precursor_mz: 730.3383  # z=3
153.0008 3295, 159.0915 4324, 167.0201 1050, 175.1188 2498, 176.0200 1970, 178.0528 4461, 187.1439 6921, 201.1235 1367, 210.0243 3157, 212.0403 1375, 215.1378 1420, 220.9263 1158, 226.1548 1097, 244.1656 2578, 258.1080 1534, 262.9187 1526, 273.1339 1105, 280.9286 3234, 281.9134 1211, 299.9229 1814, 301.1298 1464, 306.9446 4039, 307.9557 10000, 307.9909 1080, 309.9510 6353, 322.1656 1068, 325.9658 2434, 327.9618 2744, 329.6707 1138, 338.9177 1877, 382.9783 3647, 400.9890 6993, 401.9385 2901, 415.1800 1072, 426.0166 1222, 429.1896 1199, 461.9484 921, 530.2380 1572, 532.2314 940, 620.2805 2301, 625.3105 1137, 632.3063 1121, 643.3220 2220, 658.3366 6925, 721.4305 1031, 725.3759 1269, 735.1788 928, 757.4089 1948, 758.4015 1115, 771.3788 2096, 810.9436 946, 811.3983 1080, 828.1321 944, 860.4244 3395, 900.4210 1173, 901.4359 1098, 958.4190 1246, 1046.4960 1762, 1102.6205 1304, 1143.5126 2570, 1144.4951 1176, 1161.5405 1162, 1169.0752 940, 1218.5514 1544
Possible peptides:
#1 HYQTIQEAGDWCVPSTEPK	very high
Chemical formula: C96H141N25O32S
Calculated mass: 2187.9895 Da
Mass error: +1.6 ppm
Matched intensity: 32%
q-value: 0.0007
Fragment matches: 159.0915: immonium W; 226.1548: y2-18; 244.1656: y2; 258.1080: int(EAG); 273.1339: a2; 301.1298: b2; 322.1656: b5^2; 329.6707: y6^2; 415.1800: int(PSTE); 429.1896: b3; 530.2380: b4; 625.3105: b5-18; 643.3220: b5; 658.3366: y6; 757.4089: y7; 771.3788: b6; 860.4244: y8; 900.4210: b7; 1046.4960: y9; 1143.5126: b10; 1144.4951: y10-17; 1161.5405: y10; 1218.5514: y11

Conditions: Species listed for the study: Homo sapiens and Mus musculus. Proteins were digested with trypsin. Spectrometer: Q Exactive.